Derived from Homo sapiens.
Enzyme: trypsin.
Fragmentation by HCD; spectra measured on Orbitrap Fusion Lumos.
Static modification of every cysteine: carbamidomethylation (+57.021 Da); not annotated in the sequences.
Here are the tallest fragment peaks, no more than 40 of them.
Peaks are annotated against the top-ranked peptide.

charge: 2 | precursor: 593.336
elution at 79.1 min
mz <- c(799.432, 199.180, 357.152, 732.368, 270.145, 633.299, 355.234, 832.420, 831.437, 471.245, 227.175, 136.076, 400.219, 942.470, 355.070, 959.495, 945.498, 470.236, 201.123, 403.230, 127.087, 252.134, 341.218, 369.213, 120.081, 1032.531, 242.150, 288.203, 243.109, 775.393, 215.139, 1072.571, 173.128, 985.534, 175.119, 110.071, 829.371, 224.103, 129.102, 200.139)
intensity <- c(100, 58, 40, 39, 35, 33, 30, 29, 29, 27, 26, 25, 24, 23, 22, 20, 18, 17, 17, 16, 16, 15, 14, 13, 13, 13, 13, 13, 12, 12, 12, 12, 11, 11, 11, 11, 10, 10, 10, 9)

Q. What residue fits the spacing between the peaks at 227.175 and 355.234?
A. The residue matching the gap of 128.059 is glutamine (Q), residue mass 128.059.

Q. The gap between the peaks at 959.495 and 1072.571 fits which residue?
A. Measured gap 113.076 versus residue mass 113.084: a match to leucine or isoleucine (L/I).

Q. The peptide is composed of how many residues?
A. 10 residues in total.

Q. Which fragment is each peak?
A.
m/z 357.152: y3 +HSN
m/z 470.236: y4 +L
m/z 633.299: y5 +Y
m/z 732.368: y6 +V
m/z 831.437: y7 +V
m/z 959.495: y8 +Q
m/z 1072.571: y9 +L
m/z 227.175: b2 +LL
m/z 355.234: b3 +Q
m/z 942.470: y8-NH3
m/z 471.245: y8-H2O 2+
m/z 199.180: a2
m/z 242.150: int LQ
m/z 341.218: int LQV
m/z 110.071: immonium H
m/z 136.076: immonium Y

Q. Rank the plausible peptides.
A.
1) LLQVVYLHSN, probability 0.99